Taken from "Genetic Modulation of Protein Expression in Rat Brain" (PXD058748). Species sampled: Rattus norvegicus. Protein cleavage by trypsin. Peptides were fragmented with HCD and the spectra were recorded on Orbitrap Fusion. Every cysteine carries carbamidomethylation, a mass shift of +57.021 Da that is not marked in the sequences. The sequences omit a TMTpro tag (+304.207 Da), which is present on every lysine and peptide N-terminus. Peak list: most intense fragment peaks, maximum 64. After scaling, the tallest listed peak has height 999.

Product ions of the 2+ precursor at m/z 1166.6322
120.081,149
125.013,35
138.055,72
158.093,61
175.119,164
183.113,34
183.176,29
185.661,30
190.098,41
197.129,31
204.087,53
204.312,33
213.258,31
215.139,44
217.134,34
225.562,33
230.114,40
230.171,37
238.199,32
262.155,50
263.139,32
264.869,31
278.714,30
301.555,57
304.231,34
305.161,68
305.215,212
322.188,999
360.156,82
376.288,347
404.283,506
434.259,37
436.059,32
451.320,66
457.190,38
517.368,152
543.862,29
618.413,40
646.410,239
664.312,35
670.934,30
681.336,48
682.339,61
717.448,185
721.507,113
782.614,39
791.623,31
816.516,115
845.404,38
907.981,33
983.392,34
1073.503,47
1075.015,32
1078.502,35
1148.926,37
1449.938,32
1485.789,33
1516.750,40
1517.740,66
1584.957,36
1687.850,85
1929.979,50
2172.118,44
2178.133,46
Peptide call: VLEAVTQTLTQYPFDFR
Reliability: 99%
Could also be: none close
Error: +2.7 ppm
Explained intensity: 67%
Cleavages seen: 9 of 16
Measured neutral mass: 2331.250 Da
Peaks accounted for: y1 +R (175.119) | y2 +F (322.188) | y5 +PFD (681.336) | y8 +TQY (1073.503) | y12 (1516.750) | b1 +V (404.283) | b2 +L (517.368) | b3 +E (646.410) | b4 +A (717.448) | b5 +V (816.516) | y1-NH3 (158.093) | y2-NH3 (305.161) | y5-NH3 (664.312) | a1 (376.288) | a3 (618.413) | TL-H2O internal (197.129) | TL internal (215.139) | TQ internal (230.114) | PFD internal (360.156) | imm F (120.081) | intact tag (305.215)